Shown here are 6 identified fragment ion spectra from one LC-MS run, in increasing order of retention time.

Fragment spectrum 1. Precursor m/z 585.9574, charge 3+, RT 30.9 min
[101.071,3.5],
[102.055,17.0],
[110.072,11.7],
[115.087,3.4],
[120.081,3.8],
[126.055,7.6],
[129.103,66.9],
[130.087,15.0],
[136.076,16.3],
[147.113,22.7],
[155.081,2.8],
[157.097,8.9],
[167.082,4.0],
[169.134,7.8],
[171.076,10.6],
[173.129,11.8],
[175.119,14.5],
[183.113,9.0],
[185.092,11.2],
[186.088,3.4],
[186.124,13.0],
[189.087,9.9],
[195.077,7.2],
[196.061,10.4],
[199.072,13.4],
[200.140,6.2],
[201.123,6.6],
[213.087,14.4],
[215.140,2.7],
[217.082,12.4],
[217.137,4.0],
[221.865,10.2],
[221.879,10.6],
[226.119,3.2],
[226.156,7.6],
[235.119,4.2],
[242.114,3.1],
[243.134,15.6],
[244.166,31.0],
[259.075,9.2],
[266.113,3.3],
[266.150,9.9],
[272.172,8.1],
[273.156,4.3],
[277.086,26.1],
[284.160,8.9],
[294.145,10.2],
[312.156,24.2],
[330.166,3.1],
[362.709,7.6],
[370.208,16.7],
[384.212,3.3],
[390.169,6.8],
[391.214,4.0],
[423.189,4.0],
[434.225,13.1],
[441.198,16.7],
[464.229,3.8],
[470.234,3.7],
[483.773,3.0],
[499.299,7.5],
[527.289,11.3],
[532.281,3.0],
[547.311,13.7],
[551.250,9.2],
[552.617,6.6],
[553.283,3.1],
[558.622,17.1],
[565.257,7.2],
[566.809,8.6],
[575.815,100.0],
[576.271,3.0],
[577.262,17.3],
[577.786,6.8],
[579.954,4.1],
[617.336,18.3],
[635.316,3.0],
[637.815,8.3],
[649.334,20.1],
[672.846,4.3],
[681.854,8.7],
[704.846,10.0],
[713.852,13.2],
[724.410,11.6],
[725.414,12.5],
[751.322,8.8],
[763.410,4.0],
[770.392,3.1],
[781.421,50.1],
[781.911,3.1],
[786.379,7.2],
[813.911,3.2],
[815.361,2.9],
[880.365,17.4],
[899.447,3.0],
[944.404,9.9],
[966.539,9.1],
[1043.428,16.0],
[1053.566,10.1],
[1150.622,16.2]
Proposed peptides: {"ESIEM[+15.9949]PSGKPHLGTEK": 0.99}
Modifications: oxidation on M5
Mass error: -0.3 ppm
From protein: CCR4-NOT transcription complex subunit 6 (CNOT6, Q9ULM6)
Protein's organism: Homo sapiens
Residues the ladder does not order: G8-K9, P10-H11, G13-E15
Annotated peaks: 102.06: a1, 110.07: immonium H, 129.10: y1-H2O, 130.09: y1-NH3, 147.11: y1, 189.09: a2, 199.07: b2-H2O, 217.08: b2, 242.11: internal PSG, 273.16: internal SGK, 312.16: b3-H2O, 330.17: b3, 370.21: internal PSGK, 390.17: internal IEM[+15.9949], 391.21: y7 2+, 434.23: y4, 441.20: b4-H2O, 483.77: y9 2+, 527.29: y10 2+, 547.31: y5, 566.81: y11-H2O 2+, 575.82: y11 2+, 579.95: precursor-H2O 3+, 617.34: y12-CH4SO 2+, 635.32: internal PHLGTE, 649.33: y12 2+, 681.85: y13-CH4SO 2+, 704.85: y13-H2O 2+, 713.85: y13 2+, 763.41: y7-H2O, 770.39: y14 2+, 781.42: y7, 781.91: y15-CH4SO 2+, 813.91: y15 2+, 966.54: y9, 1053.57: y10, 1150.62: y11

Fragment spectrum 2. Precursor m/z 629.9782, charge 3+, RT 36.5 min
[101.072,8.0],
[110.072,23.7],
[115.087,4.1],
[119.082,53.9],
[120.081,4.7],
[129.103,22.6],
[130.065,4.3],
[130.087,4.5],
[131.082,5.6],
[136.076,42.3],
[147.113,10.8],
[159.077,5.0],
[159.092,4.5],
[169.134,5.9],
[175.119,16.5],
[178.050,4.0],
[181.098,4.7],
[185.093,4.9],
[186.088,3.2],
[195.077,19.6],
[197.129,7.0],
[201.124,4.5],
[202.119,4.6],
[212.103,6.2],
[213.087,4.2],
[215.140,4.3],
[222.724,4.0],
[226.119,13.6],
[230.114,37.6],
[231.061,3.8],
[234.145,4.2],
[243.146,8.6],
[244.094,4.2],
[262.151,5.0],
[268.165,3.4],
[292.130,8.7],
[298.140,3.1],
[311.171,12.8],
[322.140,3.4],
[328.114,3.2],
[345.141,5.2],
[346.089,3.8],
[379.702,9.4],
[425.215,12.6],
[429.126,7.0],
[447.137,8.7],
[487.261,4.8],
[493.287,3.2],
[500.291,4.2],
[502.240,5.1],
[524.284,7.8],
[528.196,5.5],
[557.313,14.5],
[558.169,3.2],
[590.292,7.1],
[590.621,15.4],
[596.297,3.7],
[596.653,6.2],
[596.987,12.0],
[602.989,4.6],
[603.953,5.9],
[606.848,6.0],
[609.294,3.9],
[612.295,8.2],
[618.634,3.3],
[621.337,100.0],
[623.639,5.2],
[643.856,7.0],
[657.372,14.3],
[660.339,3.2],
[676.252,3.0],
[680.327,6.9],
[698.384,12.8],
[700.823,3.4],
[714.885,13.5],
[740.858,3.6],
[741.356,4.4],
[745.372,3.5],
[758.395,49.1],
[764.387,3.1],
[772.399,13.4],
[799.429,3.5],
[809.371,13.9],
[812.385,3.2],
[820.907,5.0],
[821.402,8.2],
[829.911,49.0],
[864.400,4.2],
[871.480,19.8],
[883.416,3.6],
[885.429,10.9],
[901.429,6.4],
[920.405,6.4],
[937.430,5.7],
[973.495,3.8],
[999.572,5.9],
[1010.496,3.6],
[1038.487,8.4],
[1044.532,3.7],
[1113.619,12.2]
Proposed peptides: {"TQDDDTVNKLHPVYSR": 0.99}
Modifications: none
Mass error: +0.3 ppm
From protein: Inositol hexakisphosphate and diphosphoinositol-pentakisphosphate kinase 2 (PPIP5K2, O43314)
Protein's organism: Homo sapiens
Residues the ladder does not order: none
Annotated peaks: 101.07: immonium Q, 110.07: immonium H, 136.08: immonium Y, 169.13: internal PV-CO, 175.12: y1, 197.13: internal PV, 201.12: internal TV, 202.12: a2, 212.10: b2-H2O, 213.09: b2-NH3, 230.11: b2, 231.06: internal DD, 243.15: internal NK, 244.09: internal QD, 262.15: y2, 311.17: y5 2+, 328.11: b3-NH3, 345.14: b3, 346.09: internal DDD, 379.70: y6 2+, 425.22: y3, 447.14: internal DDDT, 493.29: internal NKLH, 500.29: y8 2+, 524.28: y4, 557.31: y9 2+, 558.17: b5-NH3, 596.30: y15 3+, 606.85: y10 2+, 621.34: y5, 657.37: y11 2+, 714.89: y12 2+, 758.40: y6, 772.40: y13 2+, 820.91: y14-H2O 2+, 821.40: y14-NH3 2+, 829.91: y14 2+, 871.48: y7, 885.43: y15-NH3 2+, 999.57: y8, 1113.62: y9

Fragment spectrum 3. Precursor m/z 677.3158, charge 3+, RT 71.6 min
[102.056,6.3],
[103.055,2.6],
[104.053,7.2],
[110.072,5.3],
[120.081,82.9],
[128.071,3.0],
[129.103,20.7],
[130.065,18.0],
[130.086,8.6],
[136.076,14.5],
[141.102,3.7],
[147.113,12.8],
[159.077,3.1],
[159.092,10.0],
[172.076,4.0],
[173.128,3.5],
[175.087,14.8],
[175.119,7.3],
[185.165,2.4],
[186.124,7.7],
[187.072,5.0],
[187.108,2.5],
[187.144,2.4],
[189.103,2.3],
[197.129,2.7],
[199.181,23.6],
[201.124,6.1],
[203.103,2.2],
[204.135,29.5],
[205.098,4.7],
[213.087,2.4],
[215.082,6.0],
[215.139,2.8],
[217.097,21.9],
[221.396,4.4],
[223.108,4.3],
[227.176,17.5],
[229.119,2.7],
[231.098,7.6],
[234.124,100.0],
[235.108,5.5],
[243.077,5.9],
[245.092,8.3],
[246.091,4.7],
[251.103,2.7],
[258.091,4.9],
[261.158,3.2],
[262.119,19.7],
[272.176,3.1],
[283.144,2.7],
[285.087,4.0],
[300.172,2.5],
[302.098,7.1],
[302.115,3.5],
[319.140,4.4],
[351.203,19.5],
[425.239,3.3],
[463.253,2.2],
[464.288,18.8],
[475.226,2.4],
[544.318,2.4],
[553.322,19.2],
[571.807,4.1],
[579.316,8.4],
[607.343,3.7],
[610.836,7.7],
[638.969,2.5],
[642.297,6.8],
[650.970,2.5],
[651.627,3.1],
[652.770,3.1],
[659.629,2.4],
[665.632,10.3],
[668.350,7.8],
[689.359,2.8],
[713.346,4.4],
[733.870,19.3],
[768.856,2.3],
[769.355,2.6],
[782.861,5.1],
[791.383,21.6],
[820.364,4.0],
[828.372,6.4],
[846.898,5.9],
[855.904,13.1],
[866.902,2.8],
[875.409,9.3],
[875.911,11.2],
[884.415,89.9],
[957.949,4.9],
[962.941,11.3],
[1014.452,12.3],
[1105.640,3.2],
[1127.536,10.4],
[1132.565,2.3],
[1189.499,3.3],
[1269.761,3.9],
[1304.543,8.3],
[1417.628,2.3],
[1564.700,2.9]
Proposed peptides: {"NFGEDMDDERLKDLFGK as its M+1 isotope": 0.90}
Modifications: none
Residues the ladder does not order: E9-K12
Annotated peaks: 102.06: immonium E, 104.05: immonium M, 120.08: immonium F, 129.10: y1-H2O, 130.09: y1-NH3, 147.11: y1, 159.08: internal GE-CO, 186.12: y2-H2O, 187.07: internal GE, 187.11: y2-NH3, 201.12: internal DL-CO, 204.14: y2, 205.10: internal FG, 229.12: internal DL, 234.12: a2, 245.09: b2-NH3, 261.16: internal LF, 262.12: b2, 302.10: internal GED, 302.12: b3-NH3, 319.14: b3, 351.20: y3, 464.29: y4, 544.32: y9-H2O 2+, 553.32: y9 2+, 579.32: y5, 610.84: y10 2+, 638.97: y16 3+, 652.77: b11-H2O 2+, 668.35: y11 2+, 733.87: y12 2+, 791.38: y13 2+, 846.90: y14-H2O 2+, 855.90: y14 2+, 875.41: y15-H2O 2+, 875.91: y15-H2O 2+ M+1, 884.42: y15 2+, 957.95: y16 2+, 1105.64: y9

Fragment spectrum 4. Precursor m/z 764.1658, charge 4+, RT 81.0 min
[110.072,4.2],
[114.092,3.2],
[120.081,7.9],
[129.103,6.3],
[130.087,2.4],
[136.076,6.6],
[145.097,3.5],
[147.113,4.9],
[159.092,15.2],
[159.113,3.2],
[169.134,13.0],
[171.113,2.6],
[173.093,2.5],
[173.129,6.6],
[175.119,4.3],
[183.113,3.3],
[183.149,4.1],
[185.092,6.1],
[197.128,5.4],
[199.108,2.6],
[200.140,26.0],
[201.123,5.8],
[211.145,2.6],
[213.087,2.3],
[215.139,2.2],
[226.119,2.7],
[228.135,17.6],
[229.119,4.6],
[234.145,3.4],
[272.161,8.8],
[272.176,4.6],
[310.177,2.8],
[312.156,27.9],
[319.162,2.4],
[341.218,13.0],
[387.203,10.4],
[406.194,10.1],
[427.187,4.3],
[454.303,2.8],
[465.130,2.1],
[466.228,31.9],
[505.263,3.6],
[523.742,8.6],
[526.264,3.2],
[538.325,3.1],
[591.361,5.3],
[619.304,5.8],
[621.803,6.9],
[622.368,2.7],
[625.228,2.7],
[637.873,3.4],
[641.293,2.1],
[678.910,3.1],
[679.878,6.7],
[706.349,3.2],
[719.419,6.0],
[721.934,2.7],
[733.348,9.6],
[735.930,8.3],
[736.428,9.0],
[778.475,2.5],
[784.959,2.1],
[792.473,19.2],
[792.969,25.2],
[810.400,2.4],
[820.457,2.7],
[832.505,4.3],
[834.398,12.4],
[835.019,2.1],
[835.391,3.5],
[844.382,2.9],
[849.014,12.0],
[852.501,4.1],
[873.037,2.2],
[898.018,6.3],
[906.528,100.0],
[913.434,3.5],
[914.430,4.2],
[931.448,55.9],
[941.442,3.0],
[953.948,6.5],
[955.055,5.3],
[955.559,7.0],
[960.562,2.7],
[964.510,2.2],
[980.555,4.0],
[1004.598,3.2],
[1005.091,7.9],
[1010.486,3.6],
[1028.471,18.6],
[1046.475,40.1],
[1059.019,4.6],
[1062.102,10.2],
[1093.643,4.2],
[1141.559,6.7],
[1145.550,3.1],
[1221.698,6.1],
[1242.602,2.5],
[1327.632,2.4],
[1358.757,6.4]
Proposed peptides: {"NILLHQLQSARPVILDPVDPTNNVSGDK": 0.99}
Modifications: none
Mass error: +1.2 ppm
From protein: 2'-5'-oligoadenylate synthase 2 (OAS2, P29728)
Protein's organism: Homo sapiens
Residues the ladder does not order: N1-I2, S9-R11, P12-V13, G26-D27
Annotated peaks: 110.07: immonium H, 129.10: y1-H2O, 130.09: y1-NH3, 147.11: y1, 169.13: internal PV-CO, 171.11: internal PT-CO, 185.09: internal DP-CO, 197.13: internal PV, 199.11: internal PT, 200.14: a2, 201.12: internal LD-CO, 213.09: internal DP, 228.14: b2, 229.12: internal LD, 312.16: internal DPV, 319.16: y3, 341.22: b3, 406.19: y4, 454.30: b4, 466.23: y9 2+, 505.26: y5, 523.74: y10 2+, 526.26: internal PTNNV, 538.33: internal PVILD, 591.36: b5, 619.30: y6, 621.80: y12 2+, 637.87: b11 2+, 719.42: b6, 733.35: y7, 735.93: b13 2+, 736.43: b13 2+ M+1, 792.47: b14 2+, 792.97: b14 2+ M+1, 832.51: b7, 834.40: y8, 849.01: b15 2+, 898.02: b16-NH3 2+, 906.53: b16 2+, 913.43: y9-H2O, 914.43: y9-NH3, 931.45: y9, 955.06: b17 2+, 955.56: b17 2+ M+1, 960.56: b8, 1004.60: b18 2+, 1028.47: y10-H2O, 1046.48: y10, 1062.10: b19 2+, 1145.55: y11, 1242.60: y12

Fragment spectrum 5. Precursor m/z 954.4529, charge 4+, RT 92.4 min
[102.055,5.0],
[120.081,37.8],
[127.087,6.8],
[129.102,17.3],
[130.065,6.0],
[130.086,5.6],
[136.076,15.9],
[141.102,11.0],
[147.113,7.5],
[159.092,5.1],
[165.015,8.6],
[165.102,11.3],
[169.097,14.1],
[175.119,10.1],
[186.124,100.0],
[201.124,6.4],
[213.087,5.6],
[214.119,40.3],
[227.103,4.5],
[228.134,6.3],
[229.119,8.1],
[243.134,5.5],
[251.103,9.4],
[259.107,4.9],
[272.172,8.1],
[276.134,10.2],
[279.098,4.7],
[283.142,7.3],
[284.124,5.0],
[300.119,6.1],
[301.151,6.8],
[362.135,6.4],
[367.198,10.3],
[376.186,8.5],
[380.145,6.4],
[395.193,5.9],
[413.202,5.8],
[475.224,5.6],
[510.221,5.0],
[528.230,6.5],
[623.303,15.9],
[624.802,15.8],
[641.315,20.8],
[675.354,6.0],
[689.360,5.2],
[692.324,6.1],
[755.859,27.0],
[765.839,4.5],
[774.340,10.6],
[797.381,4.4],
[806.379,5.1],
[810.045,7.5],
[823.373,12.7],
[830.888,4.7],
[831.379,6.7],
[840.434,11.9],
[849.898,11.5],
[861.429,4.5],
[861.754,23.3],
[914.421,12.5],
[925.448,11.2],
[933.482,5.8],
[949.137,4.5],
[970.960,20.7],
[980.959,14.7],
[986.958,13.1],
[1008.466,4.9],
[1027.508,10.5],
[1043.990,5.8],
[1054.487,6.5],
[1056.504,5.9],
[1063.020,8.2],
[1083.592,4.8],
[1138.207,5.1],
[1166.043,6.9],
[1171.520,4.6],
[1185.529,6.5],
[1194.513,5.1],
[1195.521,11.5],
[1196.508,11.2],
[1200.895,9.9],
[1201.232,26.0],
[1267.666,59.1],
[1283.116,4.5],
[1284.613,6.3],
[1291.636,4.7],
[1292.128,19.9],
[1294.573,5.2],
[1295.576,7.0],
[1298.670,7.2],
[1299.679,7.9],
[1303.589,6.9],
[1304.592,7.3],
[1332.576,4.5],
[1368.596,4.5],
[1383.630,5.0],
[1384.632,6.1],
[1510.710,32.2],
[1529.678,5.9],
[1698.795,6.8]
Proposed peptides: {"NVSTGSAENEEKSEVQAIIESTPELDMDKDLSGYK as its M+1 isotope": 0.90}
Modifications: none
From protein: C-Jun-amino-terminal kinase-interacting protein 4 (SPAG9, O60271)
Protein's organism: Homo sapiens
Residues the ladder does not order: N1-V2, G5-Q16, P23-E24, M27-S32, G33-Y34
Annotated peaks: 102.06: immonium E, 129.10: y1-H2O, 130.09: y1-NH3, 136.08: immonium Y, 147.11: y1, 186.12: a2, 214.12: b2, 283.14: b3-H2O, 284.12: b3-NH3, 301.15: b3, 367.20: y3, 755.86: y13 2+, 797.38: y14-H2O 2+, 806.38: y14 2+, 849.90: y15 2+, 914.42: y16 2+, 970.96: y17 2+, 1027.51: y18 2+, 1056.50: y9, 1063.02: y19 2+, 1138.21: y31 3+, 1171.52: y10, 1200.90: y33 3+, 1201.23: y33 3+ M+1, 1284.61: y11, 1510.71: y13, 1698.80: y15

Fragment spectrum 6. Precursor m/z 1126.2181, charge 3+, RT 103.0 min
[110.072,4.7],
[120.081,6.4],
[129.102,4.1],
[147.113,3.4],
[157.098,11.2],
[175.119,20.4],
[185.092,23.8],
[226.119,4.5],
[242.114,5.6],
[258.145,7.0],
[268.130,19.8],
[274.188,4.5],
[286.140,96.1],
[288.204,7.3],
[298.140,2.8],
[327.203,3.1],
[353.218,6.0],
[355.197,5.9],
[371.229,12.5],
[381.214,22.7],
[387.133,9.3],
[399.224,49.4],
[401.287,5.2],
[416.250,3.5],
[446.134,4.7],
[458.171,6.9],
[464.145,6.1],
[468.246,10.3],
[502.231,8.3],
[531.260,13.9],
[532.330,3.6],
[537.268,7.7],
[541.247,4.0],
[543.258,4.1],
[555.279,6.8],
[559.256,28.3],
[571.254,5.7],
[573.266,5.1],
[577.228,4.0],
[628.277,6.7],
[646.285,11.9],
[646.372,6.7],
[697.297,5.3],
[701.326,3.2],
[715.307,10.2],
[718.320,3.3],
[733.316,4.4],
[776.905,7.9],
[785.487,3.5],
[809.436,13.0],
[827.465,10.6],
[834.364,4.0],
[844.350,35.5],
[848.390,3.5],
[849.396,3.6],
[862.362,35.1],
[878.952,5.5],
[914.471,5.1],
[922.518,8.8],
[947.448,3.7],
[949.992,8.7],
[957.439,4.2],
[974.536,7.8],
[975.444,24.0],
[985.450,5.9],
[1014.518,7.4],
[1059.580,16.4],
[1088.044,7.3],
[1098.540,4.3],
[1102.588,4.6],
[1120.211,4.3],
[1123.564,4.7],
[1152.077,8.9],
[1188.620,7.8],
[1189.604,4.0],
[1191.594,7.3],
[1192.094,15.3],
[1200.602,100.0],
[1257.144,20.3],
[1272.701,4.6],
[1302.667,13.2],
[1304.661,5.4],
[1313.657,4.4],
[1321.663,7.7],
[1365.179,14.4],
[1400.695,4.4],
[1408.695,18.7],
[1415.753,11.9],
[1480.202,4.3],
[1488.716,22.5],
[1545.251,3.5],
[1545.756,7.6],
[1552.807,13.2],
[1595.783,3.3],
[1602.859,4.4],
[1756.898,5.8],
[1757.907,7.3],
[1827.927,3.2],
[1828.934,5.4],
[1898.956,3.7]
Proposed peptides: {"[+42.0106]-SGTIC[+57.0215]SSELPGAFEAAGFHLNEHLYNMIIR": 0.90}
Modifications: acetylation on the N-terminus and carbamidomethylation on C5
Mass error: +9.1 ppm
From protein: Calpain small subunit 1 (CAPNS1, P04632)
Protein's organism: Homo sapiens
Residues the ladder does not order: S1-G2, G17-F18
Annotated peaks: 110.07: immonium H, 120.08: immonium F, 175.12: y1, 226.12: internal PGA, 288.20: y2, 401.29: y3, 464.15: internal C[+57.0215]SSE, 502.23: internal PGAFE, 532.33: y4, 543.26: internal EHLY, 573.27: internal PGAFEA, 646.37: y5, 776.91: y12 2+, 809.44: y6, 878.95: y14 2+, 914.47: y15 2+, 922.52: y7, 949.99: y16 2+, 1014.52: y17 2+, 1059.58: y8, 1088.04: y18 2+, 1120.21: precursor-H2O 3+, 1123.56: y19 2+, 1152.08: y20 2+, 1188.62: y9, 1191.59: y21-H2O 2+, 1192.09: y21-NH3 2+, 1200.60: y21 2+, 1257.14: y22 2+, 1302.67: y10, 1321.66: y23 2+, 1365.18: y24 2+, 1408.70: y25 2+, 1415.75: y11, 1480.20: y26-NH3 2+, 1488.72: y26 2+, 1545.25: y27 2+, 1545.76: y27 2+ M+1, 1552.81: y12, 1595.78: y28 2+, 1756.90: y14, 1757.91: y14 M+1, 1827.93: y15, 1828.93: y15 M+1, 1898.96: y16

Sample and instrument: Taxon: Homo sapiens. Sample details: material: bladder tissue; method: LC-MS/MS, Q Exactive HF. The protease used was trypsin. The spectra were recorded with HCD fragmentation.